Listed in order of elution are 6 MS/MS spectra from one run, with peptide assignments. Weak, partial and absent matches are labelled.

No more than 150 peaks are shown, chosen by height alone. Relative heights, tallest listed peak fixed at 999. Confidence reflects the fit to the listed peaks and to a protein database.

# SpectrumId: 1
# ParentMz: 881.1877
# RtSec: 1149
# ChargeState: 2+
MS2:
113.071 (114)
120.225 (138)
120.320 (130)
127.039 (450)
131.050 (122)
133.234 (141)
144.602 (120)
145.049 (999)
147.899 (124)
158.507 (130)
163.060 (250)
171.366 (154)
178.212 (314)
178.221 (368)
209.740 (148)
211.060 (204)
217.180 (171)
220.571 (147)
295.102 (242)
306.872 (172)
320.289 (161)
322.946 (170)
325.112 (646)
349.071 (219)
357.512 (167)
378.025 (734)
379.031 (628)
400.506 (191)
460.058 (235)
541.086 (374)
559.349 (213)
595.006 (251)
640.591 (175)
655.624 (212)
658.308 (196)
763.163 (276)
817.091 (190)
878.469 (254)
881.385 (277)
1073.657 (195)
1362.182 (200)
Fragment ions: no ion series assigned
ID: no peptide assigned

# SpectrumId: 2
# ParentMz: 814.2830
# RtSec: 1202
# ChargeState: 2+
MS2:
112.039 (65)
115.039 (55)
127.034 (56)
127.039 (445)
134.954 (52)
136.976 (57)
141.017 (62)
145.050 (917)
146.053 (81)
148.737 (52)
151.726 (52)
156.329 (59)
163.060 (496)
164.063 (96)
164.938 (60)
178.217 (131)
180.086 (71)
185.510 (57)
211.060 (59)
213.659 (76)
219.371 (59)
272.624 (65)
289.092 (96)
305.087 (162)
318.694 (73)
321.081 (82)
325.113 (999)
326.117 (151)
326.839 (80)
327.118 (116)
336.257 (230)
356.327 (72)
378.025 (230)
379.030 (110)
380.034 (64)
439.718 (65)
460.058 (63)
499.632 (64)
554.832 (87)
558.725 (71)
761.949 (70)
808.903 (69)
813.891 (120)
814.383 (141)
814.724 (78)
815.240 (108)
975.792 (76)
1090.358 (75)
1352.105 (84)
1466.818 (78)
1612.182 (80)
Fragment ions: no ion series assigned
ID: no peptide assigned

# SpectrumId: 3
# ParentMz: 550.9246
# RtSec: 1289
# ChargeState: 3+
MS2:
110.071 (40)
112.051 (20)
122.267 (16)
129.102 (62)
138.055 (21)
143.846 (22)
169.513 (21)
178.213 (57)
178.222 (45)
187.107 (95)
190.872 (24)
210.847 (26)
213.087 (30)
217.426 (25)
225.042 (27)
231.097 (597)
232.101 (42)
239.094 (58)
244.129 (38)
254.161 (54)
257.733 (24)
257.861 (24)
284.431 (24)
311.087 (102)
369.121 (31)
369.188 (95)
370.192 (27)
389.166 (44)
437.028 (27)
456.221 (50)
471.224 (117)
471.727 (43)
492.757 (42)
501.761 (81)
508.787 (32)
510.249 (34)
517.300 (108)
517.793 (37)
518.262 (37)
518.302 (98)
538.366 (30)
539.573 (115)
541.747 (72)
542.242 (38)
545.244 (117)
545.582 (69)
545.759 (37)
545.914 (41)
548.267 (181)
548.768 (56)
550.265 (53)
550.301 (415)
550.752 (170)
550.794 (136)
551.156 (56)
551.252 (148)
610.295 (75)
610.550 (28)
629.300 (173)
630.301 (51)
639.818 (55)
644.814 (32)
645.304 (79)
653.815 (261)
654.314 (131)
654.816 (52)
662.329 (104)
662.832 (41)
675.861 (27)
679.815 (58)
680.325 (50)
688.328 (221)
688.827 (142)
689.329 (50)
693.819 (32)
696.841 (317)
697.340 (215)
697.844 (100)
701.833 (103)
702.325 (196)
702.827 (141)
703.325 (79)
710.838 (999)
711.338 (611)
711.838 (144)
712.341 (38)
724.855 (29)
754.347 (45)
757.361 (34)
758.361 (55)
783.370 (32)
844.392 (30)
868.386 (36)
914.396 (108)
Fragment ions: no ion series assigned
ID: none found

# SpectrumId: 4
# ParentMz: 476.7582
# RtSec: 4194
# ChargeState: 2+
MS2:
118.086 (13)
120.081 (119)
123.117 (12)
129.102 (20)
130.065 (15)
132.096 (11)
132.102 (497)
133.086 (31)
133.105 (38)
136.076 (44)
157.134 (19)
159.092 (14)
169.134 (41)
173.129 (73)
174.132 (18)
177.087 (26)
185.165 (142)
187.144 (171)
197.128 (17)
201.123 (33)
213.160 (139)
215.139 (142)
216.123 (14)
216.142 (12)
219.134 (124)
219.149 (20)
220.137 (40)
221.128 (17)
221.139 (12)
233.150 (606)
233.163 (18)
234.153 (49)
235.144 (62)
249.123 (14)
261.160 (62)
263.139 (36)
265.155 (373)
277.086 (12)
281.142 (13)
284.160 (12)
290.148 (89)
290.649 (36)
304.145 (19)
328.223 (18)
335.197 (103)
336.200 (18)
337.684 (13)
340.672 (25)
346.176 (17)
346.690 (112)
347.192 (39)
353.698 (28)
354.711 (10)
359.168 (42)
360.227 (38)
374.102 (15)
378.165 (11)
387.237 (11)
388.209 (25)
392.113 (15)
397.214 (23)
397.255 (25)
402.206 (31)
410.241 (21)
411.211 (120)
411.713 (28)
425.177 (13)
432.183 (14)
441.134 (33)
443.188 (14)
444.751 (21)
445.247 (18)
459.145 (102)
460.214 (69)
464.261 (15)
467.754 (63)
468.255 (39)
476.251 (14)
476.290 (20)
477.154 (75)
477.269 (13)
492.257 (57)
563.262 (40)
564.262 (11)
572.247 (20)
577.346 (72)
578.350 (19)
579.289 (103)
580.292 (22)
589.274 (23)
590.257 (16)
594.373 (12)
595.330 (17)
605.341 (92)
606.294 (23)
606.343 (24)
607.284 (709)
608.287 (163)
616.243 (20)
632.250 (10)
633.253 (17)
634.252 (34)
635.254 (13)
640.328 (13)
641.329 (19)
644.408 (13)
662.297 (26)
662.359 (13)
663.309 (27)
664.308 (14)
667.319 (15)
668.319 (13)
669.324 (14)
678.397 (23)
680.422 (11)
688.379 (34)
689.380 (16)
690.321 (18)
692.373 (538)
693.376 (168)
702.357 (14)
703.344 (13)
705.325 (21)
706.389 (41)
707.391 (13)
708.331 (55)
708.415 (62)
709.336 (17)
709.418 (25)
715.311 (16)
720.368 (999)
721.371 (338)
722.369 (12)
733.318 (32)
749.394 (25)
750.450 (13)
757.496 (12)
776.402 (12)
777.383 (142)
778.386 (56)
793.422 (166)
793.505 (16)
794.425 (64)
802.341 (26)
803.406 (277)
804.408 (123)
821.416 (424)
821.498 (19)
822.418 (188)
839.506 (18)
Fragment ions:
y1 +I: 132.102
y2 +T: 233.150
y6: 750.450
b3 +DSR: 359.168
b4 +T: 460.214
b5 +F: 607.284
b5^2: 304.145
b6 +I: 720.368
b7 +T: 821.416
b7^2: 411.211
y2-H2O: 215.139
y3-H2O: 328.223
y7-H2O^2: 410.241
b4-NH3: 443.188
b5-H2O: 589.274
b5-NH3: 590.257
b6-H2O: 702.357
b6-NH3: 703.344
b7-H2O: 803.406
b7-H2O^2: 402.206
a5: 579.289
a6: 692.373
a7: 793.422
prec-H2O^2: 467.754
int. TF-CO: 221.128
int. FI-CO: 233.163
int. TF: 249.123
int. FI: 261.160
int. SRTF: 492.257
Imm-F: 120.081
y1 M+1: 133.105
y2-H2O M+1: 216.142
y2 M+1: 234.153
b7^2 M+1: 411.713
prec-H2O^2 M+1: 468.255
a5 M+1: 580.292
b5 M+1: 608.287
a6 M+1: 693.376
b6 M+1: 721.371
b6 M+2: 722.369
a7 M+1: 794.425
b7-H2O M+1: 804.408
b7 M+1: 822.418
ID: DSRTFITI [0.95]

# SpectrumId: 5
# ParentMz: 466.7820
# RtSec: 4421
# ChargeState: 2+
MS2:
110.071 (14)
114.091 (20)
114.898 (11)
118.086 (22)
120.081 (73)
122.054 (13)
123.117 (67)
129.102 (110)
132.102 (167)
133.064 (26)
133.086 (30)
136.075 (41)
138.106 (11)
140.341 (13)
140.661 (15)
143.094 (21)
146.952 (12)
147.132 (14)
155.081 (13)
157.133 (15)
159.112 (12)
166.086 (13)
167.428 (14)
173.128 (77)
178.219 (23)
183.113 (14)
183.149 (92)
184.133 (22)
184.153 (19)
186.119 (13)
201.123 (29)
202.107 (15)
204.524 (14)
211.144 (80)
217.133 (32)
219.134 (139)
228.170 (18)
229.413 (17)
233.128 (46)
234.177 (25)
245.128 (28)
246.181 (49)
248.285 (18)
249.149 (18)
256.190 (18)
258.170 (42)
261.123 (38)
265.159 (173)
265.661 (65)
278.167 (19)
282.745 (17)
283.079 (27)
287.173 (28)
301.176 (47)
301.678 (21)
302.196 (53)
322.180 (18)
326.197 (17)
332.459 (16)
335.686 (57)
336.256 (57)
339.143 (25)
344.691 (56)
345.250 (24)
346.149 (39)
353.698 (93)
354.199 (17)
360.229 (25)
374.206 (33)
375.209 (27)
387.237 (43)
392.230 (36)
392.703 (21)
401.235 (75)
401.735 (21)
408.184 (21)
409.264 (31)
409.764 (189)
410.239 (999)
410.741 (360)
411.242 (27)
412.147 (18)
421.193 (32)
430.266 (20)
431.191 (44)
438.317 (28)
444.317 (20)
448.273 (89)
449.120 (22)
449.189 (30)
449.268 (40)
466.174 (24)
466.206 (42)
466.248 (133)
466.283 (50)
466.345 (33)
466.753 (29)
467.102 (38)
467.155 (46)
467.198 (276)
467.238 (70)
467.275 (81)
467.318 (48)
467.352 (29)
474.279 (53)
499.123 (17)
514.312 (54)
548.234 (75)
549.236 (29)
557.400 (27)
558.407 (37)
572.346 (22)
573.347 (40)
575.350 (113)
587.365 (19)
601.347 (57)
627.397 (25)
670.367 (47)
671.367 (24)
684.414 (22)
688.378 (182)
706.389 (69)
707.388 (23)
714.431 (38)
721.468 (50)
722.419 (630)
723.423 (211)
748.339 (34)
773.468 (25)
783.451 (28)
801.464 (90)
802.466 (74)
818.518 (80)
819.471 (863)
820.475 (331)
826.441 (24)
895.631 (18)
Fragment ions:
y1 +I: 132.102
y2 +S: 219.134
y5 +RLS: 575.350
y6 +F: 722.419
y7 +P: 819.471
y7^2: 410.239
b2 +LP: 211.144
b4 +FR: 514.312
b5 +L: 627.397
b6 +S: 714.431
b7 +S: 801.464
b7^2: 401.235
y1-H2O: 114.091
y2-H2O: 201.123
b4-NH3^2: 249.149
b7-H2O: 783.451
b7-H2O^2: 392.230
a2: 183.149
a7: 773.468
int. PF-CO: 217.133
int. PF: 245.128
int. PFRLS: 601.347
int. PFRLSS: 688.378
Imm-F: 120.081
a2 M+1: 184.153
b7^2 M+1: 401.735
y7^2 M+1: 410.741
y7^2 M+2: 411.242
y6 M+1: 723.423
b7 M+1: 802.466
y7 M+1: 820.475
ID: LPFRLSSI [0.95]
Another precursor seems to contribute: IPYLVVKV (2+), giving y1 118.086, y2 246.181, y3 345.250, b3 374.206, y4 444.317, y5 557.400

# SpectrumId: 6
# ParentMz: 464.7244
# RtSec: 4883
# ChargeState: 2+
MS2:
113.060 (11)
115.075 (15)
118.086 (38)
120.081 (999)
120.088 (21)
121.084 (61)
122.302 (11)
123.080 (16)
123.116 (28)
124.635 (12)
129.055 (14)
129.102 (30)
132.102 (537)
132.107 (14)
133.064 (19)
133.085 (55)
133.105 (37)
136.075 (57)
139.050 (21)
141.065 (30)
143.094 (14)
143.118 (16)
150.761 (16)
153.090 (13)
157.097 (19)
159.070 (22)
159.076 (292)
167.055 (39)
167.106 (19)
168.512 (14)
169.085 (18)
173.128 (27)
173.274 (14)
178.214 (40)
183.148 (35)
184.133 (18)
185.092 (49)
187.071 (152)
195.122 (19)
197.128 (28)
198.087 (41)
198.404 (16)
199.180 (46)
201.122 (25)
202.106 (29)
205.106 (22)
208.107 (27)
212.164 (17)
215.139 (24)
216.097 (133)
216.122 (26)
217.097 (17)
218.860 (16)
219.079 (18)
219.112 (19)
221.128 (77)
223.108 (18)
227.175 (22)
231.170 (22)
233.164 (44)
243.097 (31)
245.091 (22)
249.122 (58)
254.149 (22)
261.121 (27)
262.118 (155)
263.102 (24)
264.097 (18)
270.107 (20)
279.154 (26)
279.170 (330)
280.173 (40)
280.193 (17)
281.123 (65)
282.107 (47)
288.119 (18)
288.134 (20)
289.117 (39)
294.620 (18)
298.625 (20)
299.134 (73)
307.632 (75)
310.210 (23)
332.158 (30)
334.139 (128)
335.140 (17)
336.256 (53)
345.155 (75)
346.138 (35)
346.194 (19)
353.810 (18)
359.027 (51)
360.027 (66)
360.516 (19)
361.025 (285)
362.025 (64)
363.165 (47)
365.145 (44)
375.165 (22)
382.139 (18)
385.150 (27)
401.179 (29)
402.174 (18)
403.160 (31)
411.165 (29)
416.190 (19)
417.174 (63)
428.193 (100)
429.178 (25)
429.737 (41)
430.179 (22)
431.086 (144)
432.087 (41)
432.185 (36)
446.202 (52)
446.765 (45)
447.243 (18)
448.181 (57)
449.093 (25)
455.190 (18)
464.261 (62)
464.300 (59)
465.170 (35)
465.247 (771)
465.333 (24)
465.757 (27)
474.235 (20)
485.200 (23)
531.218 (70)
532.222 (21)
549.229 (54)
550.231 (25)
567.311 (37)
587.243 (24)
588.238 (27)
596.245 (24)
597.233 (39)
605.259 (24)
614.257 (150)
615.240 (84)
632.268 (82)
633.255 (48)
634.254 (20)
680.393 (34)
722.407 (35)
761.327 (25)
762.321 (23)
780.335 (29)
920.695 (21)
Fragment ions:
y1 +I: 132.102
y2 +F: 279.170
b2 +DA: 187.071
b3 +F: 334.139
b4 +N: 448.181
b5 +T: 549.229
b5-H2O: 531.218
b6-H2O: 632.268
b6-NH3: 633.255
a2: 159.076
int. NT-H2O: 198.087
int. NT: 216.097
int. AF: 219.112
int. TF-CO: 221.128
int. TF: 249.122
int. FN: 262.118
int. FNT-H2O: 345.155
int. FNT: 363.165
Imm-F: 120.081
Imm-F M+1: 121.084
y2 M+1: 280.173
b3 M+1: 335.140
b5-H2O M+1: 532.222
b5 M+1: 550.231
b6-NH3 M+1: 634.254
ID: DAFNTTFI [0.90]

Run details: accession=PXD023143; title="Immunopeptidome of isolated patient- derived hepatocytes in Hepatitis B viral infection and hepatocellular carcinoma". organism=Homo sapiens. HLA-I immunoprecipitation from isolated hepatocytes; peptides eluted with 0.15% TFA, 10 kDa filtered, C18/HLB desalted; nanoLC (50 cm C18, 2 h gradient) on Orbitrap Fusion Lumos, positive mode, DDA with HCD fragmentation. Experimental condition: extract: HLA-I bound peptides (immunoprecipitation). Digestion: none; peptides measured without protease treatment. Instrument and fragmentation method: Orbitrap Fusion Lumos, HCD.